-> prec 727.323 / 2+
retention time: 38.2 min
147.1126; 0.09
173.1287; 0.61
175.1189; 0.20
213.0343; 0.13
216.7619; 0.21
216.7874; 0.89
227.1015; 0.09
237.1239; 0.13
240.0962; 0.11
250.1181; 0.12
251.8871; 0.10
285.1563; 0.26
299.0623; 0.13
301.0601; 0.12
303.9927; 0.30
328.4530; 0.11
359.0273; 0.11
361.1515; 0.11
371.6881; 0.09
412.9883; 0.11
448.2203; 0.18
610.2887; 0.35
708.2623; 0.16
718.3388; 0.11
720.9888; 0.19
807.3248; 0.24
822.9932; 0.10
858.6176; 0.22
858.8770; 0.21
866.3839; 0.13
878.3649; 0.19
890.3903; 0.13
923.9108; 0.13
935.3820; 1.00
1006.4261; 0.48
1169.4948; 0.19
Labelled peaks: 175.1189 (y1 +R), 708.2623 (y5), 807.3248 (y6 +V), 878.3649 (y7 +A), 935.3820 (y8 +G), 1006.4261 (y9 +A), 1169.4948 (y10 +Y), 285.1563 (b3 +LGN), 448.2203 (b4 +Y)
Possible sequences: {"LGNYAGAVQ[+0.9840]DC[+57.0215]ER": "95%"}
PTMs: deamidation on Q9 and carbamidomethylation on C11; Chemical formula: C59H92N18O23S; Calculated mass: 1452.6303 Da; Share of listed intensity explained: 36%; Protein match: Small glutamine-rich tetratricopeptide repeat-containing protein alpha (SGTA, Q32LM2); Residues: 138-150; Residues whose order the peaks leave open: L1-N3, Q9-E12

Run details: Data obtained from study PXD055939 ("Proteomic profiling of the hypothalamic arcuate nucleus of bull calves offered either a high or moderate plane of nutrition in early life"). Sample species: Bos taurus. The sample: material: hypothalamic arcuate nucleus. Proteins were cut into peptides with trypsin. Spectra were acquired by HCD fragmentation; the instrument was Q Exactive HF.